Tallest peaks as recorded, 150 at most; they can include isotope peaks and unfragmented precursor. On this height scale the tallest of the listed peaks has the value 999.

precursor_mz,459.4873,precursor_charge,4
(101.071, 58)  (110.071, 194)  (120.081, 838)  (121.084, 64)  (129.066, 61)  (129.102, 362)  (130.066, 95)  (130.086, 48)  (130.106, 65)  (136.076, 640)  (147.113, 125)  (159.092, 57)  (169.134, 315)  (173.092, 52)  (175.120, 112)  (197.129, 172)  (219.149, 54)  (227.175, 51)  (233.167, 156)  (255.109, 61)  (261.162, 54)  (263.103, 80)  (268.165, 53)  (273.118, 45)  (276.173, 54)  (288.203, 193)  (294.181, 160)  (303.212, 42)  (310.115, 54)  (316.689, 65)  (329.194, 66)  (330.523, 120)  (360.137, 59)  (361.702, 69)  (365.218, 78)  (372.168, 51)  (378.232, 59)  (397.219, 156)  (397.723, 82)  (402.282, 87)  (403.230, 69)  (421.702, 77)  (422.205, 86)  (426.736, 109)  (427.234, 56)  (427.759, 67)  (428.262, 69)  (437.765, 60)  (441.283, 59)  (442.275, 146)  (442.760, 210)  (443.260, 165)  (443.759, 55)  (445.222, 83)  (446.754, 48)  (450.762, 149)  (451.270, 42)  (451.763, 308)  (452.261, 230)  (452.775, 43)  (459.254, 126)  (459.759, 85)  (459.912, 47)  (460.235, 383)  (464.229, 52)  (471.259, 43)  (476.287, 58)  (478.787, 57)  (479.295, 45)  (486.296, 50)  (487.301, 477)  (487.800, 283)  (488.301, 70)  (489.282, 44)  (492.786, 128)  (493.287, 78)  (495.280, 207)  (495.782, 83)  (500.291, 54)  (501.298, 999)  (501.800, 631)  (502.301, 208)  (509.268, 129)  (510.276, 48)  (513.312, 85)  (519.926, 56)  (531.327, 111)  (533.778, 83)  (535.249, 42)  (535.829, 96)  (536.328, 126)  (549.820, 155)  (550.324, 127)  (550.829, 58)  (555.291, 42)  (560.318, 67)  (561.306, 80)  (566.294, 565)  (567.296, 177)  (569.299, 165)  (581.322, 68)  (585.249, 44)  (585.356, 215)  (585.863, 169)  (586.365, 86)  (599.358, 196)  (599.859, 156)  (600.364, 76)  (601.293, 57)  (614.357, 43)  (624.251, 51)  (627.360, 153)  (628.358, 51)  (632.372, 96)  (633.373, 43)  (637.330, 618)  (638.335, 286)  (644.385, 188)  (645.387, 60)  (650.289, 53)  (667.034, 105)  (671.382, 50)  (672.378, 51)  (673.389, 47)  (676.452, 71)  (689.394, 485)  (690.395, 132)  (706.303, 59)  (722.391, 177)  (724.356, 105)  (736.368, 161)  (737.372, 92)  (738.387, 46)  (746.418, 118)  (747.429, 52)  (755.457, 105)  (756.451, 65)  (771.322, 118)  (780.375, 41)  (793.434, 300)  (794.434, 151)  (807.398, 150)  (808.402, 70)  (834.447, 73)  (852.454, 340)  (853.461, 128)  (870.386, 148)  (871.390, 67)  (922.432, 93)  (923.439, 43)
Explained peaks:
m/z 147.113: y1 +K
m/z 303.212: y2 +R
m/z 402.282: y3 +V
m/z 531.327: y4 +E
m/z 632.372: y5 +T
m/z 316.689: y5^2
m/z 689.394: y6 +G
m/z 852.454: y7 +Y
m/z 426.736: y7^2
m/z 569.299: y9^2 +WV
m/z 261.162: b2 +IF
m/z 129.102: y1-18
m/z 130.086: y1-17
m/z 513.312: y4-18
m/z 614.357: y5-18
m/z 671.382: y6-18
m/z 672.378: y6-17
m/z 834.447: y7-18
m/z 233.167: a2
m/z 310.115: internal GHD
m/z 101.071: imm(Q)
m/z 110.071: imm(H)
m/z 120.081: imm(F)
m/z 136.076: imm(Y)
m/z 159.092: imm(W)
m/z 121.084: imm(F) iso1
m/z 130.106: y1-18 iso1
m/z 427.234: y7^2 iso1
m/z 633.373: y5 iso1
m/z 690.395: y6 iso1
m/z 853.461: y7 iso1
Putative peptide: IFQGHDWVYGTEVRK (0.50); LFQGHDWVYGTEVRK (0.50)
The sequence fits with Ile and with Leu.
Neutral mass: 1833.920 Da
Probably co-isolated: RATIANKFVPVAGGSAFK [z=4] - y2 294.181, b3 329.194, y3 365.218, b4 442.275, y5 509.268, y6 566.294, b6 627.360, y7 637.330, b7 755.457

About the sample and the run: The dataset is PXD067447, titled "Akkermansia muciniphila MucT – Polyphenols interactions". Sample: Akkermansia muciniphila ATCC BAA-835. Sample details: strain: MucT (ATCC BAA-835); material: cells; medium: basal medium; treatment: vehicle control; time: 12 h. Cleavage enzyme: trypsin. The spectra come from Orbitrap Exploris 480, and fragmentation was by HCD.